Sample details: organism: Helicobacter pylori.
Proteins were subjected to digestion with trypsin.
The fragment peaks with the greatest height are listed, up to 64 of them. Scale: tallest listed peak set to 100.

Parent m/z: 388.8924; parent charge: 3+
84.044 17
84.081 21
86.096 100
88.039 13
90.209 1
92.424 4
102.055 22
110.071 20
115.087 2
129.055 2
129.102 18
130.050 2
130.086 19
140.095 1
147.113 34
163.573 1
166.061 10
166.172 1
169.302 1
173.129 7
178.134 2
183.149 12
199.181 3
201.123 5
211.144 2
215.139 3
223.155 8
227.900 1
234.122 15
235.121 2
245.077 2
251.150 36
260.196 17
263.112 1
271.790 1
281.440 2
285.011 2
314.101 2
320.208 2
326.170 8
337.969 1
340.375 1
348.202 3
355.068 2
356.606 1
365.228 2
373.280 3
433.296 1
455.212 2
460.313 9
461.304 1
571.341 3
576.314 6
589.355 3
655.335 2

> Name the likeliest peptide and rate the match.
LHPIDESLIK (prob. 0.99)

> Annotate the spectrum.
m/z 84.044: Imm-E-H2O
m/z 84.081: Imm-K-NH3
m/z 86.096: Imm-L/I
m/z 88.039: Imm-D
m/z 102.055: Imm-E
m/z 110.071: Imm-H
m/z 129.102: y1-H2O
m/z 130.086: y1-NH3
m/z 147.113: y1
m/z 173.129: internal SL-CO
m/z 183.149: internal PI-CO
m/z 201.123: internal SL
m/z 211.144: internal PI
m/z 223.155: a2
m/z 245.077: internal DE
m/z 251.150: b2
m/z 260.196: y2
m/z 320.208: a3
m/z 326.170: internal PID
m/z 348.202: b3
m/z 373.280: y3
m/z 455.212: internal PIDE
m/z 460.313: y4
m/z 571.341: y5-H2O
m/z 576.314: b5
m/z 589.355: y5

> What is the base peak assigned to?
m/z 86.096: Imm-L/I, the immonium ion of leucine or isoleucine.

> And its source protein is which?
Nickel-dependent hydrogenase large subunit (EGM89_00825, A0AB74KMF6, Helicobacter pylori), residues 309 to 318 (other genes whose proteins hold it: 33).

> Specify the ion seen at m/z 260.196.
Ion: y2. m/z: 260.196. Corresponds to the last 2 residues (IK), charge 1+.

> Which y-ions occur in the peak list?
y1, y2, y3, y4 and y5.